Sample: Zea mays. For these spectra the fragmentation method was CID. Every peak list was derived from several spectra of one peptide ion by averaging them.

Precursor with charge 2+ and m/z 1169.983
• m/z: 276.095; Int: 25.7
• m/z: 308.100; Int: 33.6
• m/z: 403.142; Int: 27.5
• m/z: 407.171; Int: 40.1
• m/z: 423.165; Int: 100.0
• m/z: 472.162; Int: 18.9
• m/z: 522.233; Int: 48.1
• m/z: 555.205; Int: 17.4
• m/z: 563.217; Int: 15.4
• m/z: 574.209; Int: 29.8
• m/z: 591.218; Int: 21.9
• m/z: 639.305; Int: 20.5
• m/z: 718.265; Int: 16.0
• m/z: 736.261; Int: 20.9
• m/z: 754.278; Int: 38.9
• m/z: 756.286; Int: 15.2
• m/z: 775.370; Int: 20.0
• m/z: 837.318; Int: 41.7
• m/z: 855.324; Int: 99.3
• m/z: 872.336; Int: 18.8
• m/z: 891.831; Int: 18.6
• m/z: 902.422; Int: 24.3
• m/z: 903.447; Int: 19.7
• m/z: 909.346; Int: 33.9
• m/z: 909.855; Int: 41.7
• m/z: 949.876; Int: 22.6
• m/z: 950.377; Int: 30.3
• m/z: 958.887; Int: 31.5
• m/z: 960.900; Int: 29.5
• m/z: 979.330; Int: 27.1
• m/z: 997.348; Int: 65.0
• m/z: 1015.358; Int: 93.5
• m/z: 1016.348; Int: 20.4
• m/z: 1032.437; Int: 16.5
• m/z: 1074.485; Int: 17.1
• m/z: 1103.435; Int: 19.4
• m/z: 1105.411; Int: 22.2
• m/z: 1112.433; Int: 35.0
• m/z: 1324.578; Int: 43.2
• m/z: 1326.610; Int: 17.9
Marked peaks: 276.10 y2, 423.17 y3, 522.23 y4, 1324.58 y12, 403.14 b4, 591.22 b6, 754.28 b7, 855.32 b8, 1015.36 b9, 472.16 b5-18, 736.26 b7-18, 837.32 b8-18, 997.35 b9-18, 563.22 a6, 308.10 int FC[+57.0215], 407.17 int VFC[+57.0215], 1016.35 b9 isotope
Likeliest peptide: DDATSTYTC[+57.0215]PGGTNYNVVFC[+57.0215]P
ID confidence: fairly confident
Elemental formula: C99H143N25O37S2
Theoretical neutral mass: 2337.9518 Da
Cleavages seen: 8 of 20
Residues the ladder does not order: D1-T4, S5-T6, P10-V17, C20-P21